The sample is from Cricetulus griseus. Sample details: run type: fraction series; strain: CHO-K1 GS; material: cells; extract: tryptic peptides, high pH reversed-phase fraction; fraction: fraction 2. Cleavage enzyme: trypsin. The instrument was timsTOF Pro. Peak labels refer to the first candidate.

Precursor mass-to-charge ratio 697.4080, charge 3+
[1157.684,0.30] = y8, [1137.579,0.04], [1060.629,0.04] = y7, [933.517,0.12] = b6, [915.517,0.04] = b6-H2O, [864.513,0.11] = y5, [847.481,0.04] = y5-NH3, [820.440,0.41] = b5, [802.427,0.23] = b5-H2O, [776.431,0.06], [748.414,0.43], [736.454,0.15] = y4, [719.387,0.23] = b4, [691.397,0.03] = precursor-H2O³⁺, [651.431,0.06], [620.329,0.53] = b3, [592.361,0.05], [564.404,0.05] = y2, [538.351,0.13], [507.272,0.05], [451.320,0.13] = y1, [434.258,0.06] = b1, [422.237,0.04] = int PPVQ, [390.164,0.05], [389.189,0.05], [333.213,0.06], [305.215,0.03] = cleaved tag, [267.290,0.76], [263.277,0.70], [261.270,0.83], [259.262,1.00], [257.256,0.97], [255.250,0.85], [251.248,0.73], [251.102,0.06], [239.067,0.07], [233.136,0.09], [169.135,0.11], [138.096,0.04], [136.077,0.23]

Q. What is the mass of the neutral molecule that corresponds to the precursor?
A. The neutral mass is 2089.202 Da, from (m/z − 1.00728) × 3.

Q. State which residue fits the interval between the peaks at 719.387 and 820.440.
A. Between the peaks lies a gap of 101.053, matching threonine (T), for which the residue mass is 101.048.

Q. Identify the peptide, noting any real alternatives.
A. [TMTpro]-EADVTLPPVQGDLK[TMTpro] [99%]

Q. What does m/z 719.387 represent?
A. It is b4 at m/z 719.387: the first 4 residues (EADV), charge 1+.